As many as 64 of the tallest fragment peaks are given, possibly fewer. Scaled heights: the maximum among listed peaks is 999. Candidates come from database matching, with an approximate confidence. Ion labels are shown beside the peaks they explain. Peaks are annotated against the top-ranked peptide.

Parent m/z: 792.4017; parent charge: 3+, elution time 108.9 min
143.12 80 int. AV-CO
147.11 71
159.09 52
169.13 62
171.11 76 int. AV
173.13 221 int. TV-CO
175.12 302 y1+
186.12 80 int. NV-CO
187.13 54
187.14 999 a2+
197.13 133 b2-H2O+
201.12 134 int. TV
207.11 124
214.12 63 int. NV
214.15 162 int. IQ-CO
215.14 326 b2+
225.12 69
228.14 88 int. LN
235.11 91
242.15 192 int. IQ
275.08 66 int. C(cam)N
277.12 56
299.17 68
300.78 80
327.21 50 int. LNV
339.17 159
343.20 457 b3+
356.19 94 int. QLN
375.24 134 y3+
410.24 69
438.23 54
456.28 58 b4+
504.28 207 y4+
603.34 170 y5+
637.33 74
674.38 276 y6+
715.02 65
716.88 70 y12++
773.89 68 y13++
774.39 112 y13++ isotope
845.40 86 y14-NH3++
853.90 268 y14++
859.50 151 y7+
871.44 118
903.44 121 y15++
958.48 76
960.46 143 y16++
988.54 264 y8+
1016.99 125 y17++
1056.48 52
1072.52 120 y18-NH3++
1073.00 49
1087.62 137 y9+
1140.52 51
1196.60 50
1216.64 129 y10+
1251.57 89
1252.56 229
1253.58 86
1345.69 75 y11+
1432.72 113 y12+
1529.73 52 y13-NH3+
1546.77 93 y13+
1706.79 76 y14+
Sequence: TIQLNVC(cam)NSEEVEK(cam)AVETVR
Match confidence: 90%
Close rivals: none
Modifications: carbamidomethylation on C7 and carbamidomethylation on K14
Monoisotopic mass: 2374.1798 Da
Mass error: +1.4 ppm
Share of listed intensity explained: 77%
Bond coverage: 17 of 19
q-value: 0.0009
Species: Rattus norvegicus
Precursor neutral mass: 2374.183 Da

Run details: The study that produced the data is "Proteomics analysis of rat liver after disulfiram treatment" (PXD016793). Species of origin: Rattus norvegicus. The proteins underwent trypsin digestion. For these measurements the instrument was Q Exactive and fragmentation was done by HCD.